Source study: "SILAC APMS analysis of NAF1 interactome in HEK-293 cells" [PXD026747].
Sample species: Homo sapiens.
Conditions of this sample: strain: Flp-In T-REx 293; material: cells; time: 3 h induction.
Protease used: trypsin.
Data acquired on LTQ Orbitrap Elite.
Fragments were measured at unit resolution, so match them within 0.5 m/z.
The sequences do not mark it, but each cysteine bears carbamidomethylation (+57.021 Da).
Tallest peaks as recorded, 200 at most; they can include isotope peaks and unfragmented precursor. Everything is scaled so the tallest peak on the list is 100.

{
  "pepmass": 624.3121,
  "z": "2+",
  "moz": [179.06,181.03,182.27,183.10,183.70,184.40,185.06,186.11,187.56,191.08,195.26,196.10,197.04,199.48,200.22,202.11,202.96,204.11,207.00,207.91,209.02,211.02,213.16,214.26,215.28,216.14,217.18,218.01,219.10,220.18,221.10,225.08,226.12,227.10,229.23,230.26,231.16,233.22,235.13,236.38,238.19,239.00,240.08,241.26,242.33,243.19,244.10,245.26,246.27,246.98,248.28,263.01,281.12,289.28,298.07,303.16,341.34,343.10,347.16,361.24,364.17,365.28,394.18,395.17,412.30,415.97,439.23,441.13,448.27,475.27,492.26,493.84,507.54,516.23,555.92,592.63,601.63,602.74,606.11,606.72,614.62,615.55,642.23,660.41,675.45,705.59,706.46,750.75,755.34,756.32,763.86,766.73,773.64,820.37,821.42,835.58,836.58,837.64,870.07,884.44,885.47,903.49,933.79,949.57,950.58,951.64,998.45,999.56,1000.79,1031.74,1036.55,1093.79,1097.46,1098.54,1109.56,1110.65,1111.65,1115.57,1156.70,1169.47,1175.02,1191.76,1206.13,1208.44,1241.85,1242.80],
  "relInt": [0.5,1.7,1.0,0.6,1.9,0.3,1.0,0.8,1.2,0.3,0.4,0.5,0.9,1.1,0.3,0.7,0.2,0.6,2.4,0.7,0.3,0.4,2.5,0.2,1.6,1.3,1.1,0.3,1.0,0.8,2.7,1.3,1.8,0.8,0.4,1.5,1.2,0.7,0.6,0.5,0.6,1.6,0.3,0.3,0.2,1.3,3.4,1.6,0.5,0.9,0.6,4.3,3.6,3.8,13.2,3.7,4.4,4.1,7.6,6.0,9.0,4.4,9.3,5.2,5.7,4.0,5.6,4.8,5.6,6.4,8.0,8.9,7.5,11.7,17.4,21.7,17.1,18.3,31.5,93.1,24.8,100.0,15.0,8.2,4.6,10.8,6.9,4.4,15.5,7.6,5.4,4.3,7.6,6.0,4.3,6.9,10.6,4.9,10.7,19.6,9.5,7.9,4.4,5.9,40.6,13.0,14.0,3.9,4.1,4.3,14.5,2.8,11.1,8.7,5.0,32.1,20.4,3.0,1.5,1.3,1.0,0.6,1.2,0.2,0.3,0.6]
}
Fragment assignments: 298.07 (b_2), 347.16 (y_3-NH3), 364.17 (y_3), 394.18 (b_3-H2O), 412.30 (b_3), 475.27 (y_4-H2O), 555.92 (y_9++), 606.72 (y_5), 615.55 (prec-H2O++), 642.23 (b_5), 705.59 (y_6), 755.34 (b_6), 756.32 (b_6 M+1), 836.58 (y_7), 837.64 (y_7 M+1), 884.44 (b_7), 885.47 (b_7 M+1), 950.58 (y_8), 951.64 (y_8 M+1), 998.45 (b_8), 999.56 (b_8 M+1), 1097.46 (b_9), 1098.54 (b_9 M+1), 1110.65 (y_9), 1111.65 (y_9 M+1)
Top hit: HCNMVLENVK[+4.0251] (99%)
Chemical formula: C51H82[2H]4N16O16S2
Intensity explained: 56%
Bond coverage: 9 of 9
Neutral mass: 1246.610 Da